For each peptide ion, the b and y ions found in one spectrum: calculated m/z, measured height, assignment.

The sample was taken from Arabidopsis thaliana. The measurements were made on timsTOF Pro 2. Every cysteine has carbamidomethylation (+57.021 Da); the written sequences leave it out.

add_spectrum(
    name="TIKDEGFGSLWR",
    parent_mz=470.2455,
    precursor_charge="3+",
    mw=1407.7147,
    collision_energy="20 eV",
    data=[(361.1983,79,"y2"),(474.2823,667,"y3"),(561.3143,1000,"y4"),(597.7988,974,"y10++"),(618.3358,614,"y5"),(644.3250,605,"b6"),(765.4042,746,"y6"),(791.3934,631,"b7"),(822.4257,737,"y7"),(935.4469,570,"b9")]
)

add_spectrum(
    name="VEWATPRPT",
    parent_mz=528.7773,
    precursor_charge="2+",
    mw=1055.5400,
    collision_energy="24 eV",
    data=[(415.1976,986,"b3"),(470.2722,550,"y4"),(486.2347,371,"b4"),(571.3198,671,"y5"),(587.2824,600,"b5"),(642.3569,864,"y6"),(828.4363,1000,"y7"),(957.4789,536,"y8")]
)

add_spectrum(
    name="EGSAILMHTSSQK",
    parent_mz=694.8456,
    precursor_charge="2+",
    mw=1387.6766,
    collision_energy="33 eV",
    data=[(345.1405,1000,"b4"),(362.2034,488,"y3"),(458.2245,507,"b5"),(550.2831,507,"y5"),(571.3086,704,"b6"),(687.3420,465,"y6"),(818.3825,357,"y7"),(839.4080,291,"b8"),(931.4666,418,"y8"),(1044.5507,469,"y9"),(1115.5878,160,"y10"),(1259.6412,193,"y12")]
)

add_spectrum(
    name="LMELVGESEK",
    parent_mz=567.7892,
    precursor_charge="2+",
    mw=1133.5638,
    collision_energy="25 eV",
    data=[(245.1318,619,"b2"),(374.1744,272,"b3"),(487.2585,490,"b4"),(492.2300,966,"y4"),(549.2515,1000,"y5"),(648.3199,701,"y6"),(761.4039,803,"y7"),(890.4465,742,"y8"),(1021.4871,850,"y9")]
)

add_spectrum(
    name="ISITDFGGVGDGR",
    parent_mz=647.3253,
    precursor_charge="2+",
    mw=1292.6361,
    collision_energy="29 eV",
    data=[(530.2820,571,"b5"),(560.2787,531,"y6"),(617.3002,68,"y7"),(764.3686,653,"y8"),(879.3955,1000,"y9"),(980.4432,578,"y10"),(1093.5272,483,"y11"),(1180.5593,816,"y12")]
)

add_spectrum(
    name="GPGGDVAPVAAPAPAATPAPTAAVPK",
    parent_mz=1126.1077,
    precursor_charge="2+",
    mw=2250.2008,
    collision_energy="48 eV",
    data=[(384.1514,1000,"b5"),(554.2569,726,"b7"),(683.4086,912,"y7"),(750.3781,706,"b9"),(821.4152,686,"b10"),(892.4523,863,"b11"),(1060.5422,510,"b13"),(1228.6321,196,"b15"),(1359.7631,363,"y15")]
)

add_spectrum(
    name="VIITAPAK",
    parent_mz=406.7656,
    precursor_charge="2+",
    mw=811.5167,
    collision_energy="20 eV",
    data=[(218.1499,276,"y2"),(315.2027,462,"y3"),(386.2398,96,"y4"),(487.2875,212,"y5"),(600.3715,1000,"y6"),(713.4556,212,"y7")]
)

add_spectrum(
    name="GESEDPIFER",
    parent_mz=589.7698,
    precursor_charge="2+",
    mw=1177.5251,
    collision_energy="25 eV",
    data=[(274.1034,588,"b3"),(403.1460,669,"b4"),(451.2299,602,"y3"),(518.1729,1000,"b5"),(615.2256,709,"b6"),(661.3668,885,"y5"),(776.3937,608,"y6"),(905.4363,885,"y7"),(992.4683,304,"y8")]
)

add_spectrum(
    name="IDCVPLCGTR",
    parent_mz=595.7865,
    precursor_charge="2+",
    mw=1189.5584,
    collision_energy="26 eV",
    data=[(229.1183,358,"b2"),(333.1881,274,"y3"),(389.1489,421,"b3"),(488.2173,372,"b4"),(493.2188,463,"y4"),(606.3028,337,"y5"),(703.3556,1000,"y6"),(802.4240,319,"y7"),(962.4547,312,"y8"),(1077.4816,340,"y9")]
)

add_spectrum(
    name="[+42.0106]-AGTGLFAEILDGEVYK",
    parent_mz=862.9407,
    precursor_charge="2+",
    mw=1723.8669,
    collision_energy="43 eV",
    data=[(272.1241,583,"b3"),(329.1456,1000,"b4"),(409.2445,715,"y3"),(442.2296,626,"b5"),(589.2980,684,"b6"),(595.3086,658,"y5"),(660.3351,633,"b7"),(710.3356,367,"y6"),(789.3777,576,"b8"),(823.4196,297,"y7"),(1065.5463,392,"y9"),(1136.5834,348,"y10"),(1283.6519,399,"y11"),(1453.7573,399,"y13")]
)

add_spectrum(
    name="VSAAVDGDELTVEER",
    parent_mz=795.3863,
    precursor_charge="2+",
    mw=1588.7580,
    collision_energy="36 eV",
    data=[(258.1448,922,"b3"),(329.1819,522,"b4"),(428.2504,1000,"b5"),(433.2041,904,"y3"),(532.2725,591,"y4"),(633.3203,939,"y5"),(715.3257,669,"b8"),(746.4043,922,"y6"),(875.4469,835,"y7"),(990.4738,774,"y8"),(1047.4952,626,"y9"),(1162.5222,461,"y10"),(1261.5907,452,"y11"),(1403.6649,417,"y13")]
)

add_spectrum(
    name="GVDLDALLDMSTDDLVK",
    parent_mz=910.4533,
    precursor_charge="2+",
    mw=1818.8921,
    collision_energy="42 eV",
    data=[(272.1241,1000,"b3"),(385.2082,64,"b4"),(474.2922,688,"y4"),(571.2722,486,"b6"),(589.3192,572,"y5"),(684.3563,642,"b7"),(777.3989,249,"y7"),(797.4404,214,"b8"),(908.4393,509,"y8"),(912.4673,555,"b9"),(1023.4663,439,"y9"),(1043.5078,474,"b10"),(1136.5504,532,"y10"),(1249.6344,335,"y11"),(1320.6715,295,"y12")]
)

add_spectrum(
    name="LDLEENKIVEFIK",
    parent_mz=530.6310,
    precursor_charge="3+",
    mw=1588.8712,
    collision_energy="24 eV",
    data=[(260.1969,774,"y2"),(536.3079,548,"y4"),(681.3874,774,"y11++"),(738.9009,1000,"y12++"),(748.4603,617,"y6"),(842.4254,522,"b7"),(1119.6409,705,"y9"),(1248.6835,235,"y10")]
)